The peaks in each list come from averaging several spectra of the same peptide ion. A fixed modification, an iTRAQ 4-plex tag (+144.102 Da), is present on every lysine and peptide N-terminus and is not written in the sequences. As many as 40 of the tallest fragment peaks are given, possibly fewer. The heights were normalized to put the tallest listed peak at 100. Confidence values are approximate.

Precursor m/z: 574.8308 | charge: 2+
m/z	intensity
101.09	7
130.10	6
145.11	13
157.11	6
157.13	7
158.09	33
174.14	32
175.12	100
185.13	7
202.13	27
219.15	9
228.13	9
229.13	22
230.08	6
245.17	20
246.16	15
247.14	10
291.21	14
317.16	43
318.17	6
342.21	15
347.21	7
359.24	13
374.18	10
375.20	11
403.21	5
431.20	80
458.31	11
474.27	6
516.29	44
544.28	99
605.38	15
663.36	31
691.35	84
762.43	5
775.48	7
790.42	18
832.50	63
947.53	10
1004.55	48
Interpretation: GDGGLFVLAR [0.99]
Mods: only the fixed ones | Formula: C49[13C]3H85N14[15N]O14 | Calculated monoisotopic mass: 1147.6471 Da | Matched intensity: 89%
Marked peaks: 145.11 tag ion | 157.11 y1-H2O | 157.13 LA-CO internal | 158.09 y1-NH3 | 174.14 a1 | 175.12 y1 | 185.13 LA internal | 202.13 b1 | 219.15 FV-CO internal | 228.13 GGL internal | 229.13 y2-NH3 | 230.08 DGG internal | 246.16 y2 | 247.14 FV internal | 317.16 b2 | 342.21 y3-NH3 | 359.24 y3 | 374.18 b3 | 375.20 GGLF internal | 403.21 a4 | 431.20 b4 | 458.31 y4 | 474.27 y9(2+) | 516.29 a5 | 544.28 b5 | 605.38 y5 | 663.36 a6 | 691.35 b6 | 762.43 a7 | 775.48 y7 | 790.42 b7 | 832.50 y8 | 947.53 y9

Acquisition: The sample originates from Arabidopsis thaliana. Spectra were acquired by HCD fragmentation.